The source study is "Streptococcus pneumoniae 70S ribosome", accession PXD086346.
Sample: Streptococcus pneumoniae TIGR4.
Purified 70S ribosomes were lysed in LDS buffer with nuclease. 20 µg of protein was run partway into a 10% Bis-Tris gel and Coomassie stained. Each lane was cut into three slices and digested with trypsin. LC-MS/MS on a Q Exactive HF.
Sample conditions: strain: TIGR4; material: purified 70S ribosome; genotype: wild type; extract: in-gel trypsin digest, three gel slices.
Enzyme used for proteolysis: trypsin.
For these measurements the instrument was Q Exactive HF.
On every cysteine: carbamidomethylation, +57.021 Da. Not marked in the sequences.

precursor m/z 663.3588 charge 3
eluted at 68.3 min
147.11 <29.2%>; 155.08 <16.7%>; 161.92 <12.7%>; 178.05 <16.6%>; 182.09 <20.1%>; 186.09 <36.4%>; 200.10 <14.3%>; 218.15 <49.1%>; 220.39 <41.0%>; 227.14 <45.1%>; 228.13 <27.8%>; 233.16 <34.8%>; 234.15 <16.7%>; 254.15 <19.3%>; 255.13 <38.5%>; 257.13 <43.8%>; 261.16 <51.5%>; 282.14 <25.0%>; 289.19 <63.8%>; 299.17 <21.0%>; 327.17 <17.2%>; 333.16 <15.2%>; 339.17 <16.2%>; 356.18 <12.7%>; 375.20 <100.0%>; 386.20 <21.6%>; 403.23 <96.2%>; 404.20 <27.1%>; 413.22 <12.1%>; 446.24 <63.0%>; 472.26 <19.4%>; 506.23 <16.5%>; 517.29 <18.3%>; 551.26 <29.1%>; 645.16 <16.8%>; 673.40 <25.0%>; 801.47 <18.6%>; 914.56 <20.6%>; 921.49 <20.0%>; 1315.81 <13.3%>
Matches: {"QAVGVLAQYHFTPTQLSK": "90%"}
Modifications: none | Monoisotopic mass: 1987.0527 Da | Error: +0.9 ppm | Matched intensity: 16% | Cleavages seen: 6 of 17 | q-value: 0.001 | From protein: UDP-N-acetylglucosamine 2-epimerase (non-hydrolyzing) (cps4I, A0A0H2UNF3) | Organism: Streptococcus pneumoniae | Observed mass: 1987.055 Da | Residues whose order the peaks leave open: Q1-A2, G4-H10, F11-T12, P13-L16
Peak assignments: y1 (147.11), y6 (673.40), b3-NH3 (282.14), b3 (299.17), b2-H2O (182.09), y8 (921.49), y2 (234.15), b4-NH3 (339.17), b2 (200.10)